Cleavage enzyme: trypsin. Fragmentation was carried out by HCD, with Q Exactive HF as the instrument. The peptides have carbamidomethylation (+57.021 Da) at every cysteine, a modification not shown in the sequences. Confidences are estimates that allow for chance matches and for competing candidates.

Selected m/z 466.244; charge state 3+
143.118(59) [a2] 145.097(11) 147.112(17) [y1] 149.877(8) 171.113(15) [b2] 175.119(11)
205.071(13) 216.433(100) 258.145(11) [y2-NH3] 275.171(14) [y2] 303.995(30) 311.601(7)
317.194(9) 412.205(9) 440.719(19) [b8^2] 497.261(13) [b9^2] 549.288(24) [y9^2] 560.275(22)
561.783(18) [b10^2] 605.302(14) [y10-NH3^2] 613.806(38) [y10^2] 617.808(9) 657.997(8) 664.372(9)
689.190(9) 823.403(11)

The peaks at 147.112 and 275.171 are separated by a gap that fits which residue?
The interval measures 128.059 and matches glutamine (Q), residue mass 128.059.

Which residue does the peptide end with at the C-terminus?
Lysine (K)

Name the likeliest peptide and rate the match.
  GLEHRDTALEQK (0.99)

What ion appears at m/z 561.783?
Identity of m/z 561.783: b10^2 - the first 10 residues (GLEHRDTALE), charge 2+.

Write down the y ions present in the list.
y1, y2, y9 and y10.